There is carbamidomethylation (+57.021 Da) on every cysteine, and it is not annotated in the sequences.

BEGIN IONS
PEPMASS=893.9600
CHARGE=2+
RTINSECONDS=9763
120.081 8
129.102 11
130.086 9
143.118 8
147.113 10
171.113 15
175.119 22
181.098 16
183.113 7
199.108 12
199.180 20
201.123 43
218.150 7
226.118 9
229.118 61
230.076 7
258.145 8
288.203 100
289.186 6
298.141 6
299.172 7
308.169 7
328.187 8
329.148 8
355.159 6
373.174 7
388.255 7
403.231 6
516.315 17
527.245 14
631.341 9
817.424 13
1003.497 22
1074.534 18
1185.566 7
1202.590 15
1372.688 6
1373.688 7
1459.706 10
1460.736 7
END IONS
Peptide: VEVSGIQAWWDLDIR [0.99]
Modified residues: none
Formula: C82H123N21O24
Monoisotopic mass: 1785.9050 Da
Error: +0.3 ppm
Protein: Isoleucine--tRNA ligase (ileS, B4F2T5)
Protein's organism: Proteus mirabilis
Peak assignments:
y1 +R 175.119
y2 +I 288.203
y3 +D 403.231
y4 +L 516.315
y5 +D 631.341
y6 +W 817.424
y7 +W 1003.497
y8 +A 1074.534
y9 +Q 1202.590
y11 +GI 1372.688
b2 +VE 229.118
b3 +V 328.187
y9-17 1185.566
a2 201.123
internal GI-28 143.118
internal GI 171.113
internal SGI 258.145
internal GIQ 299.172
internal EVSG 373.174
y11 iso1 1373.688

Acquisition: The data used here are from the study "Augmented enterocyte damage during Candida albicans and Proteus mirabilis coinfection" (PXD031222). The study covers Candida albicans and Proteus mirabilis HI4320. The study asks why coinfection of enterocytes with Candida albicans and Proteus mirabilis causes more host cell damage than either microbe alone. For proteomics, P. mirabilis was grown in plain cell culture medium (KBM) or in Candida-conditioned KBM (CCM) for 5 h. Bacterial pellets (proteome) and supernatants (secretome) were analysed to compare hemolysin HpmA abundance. Experimental condition: strain: HI4320; medium: KBM cell culture medium; treatment: none (unconditioned medium); time: 5 h. Protease used: trypsin. The data come from Q Exactive HF.